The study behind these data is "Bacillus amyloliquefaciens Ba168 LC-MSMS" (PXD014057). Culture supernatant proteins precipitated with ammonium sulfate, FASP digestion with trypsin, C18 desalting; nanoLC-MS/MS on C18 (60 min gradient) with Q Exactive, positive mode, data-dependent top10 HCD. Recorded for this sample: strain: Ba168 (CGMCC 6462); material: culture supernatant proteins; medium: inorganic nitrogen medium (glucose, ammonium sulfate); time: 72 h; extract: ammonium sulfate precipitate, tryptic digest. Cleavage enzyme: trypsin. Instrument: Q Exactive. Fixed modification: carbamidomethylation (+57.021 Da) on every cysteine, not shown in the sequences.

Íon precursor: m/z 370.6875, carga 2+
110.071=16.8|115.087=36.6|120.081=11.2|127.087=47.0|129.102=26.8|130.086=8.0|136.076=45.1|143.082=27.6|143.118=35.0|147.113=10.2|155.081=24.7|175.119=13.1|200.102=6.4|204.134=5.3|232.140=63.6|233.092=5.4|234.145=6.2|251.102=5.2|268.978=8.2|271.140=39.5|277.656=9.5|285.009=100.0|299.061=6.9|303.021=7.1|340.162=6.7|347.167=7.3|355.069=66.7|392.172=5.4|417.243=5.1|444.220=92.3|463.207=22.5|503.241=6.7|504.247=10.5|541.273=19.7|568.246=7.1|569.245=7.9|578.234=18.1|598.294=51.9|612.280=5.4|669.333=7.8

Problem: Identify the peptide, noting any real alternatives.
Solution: AAGPPDGR
ID confidence: 99%

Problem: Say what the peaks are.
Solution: 444.220: y4 | 232.140: y2 | 598.294: y6 | 127.087: internal GP-CO | 271.140: y5++ | 115.087: a2 | 143.082: b2 | 155.081: internal GP | 541.273: y5 | 175.119: y1 | 669.333: y7 | 347.167: y3 | 200.102: b3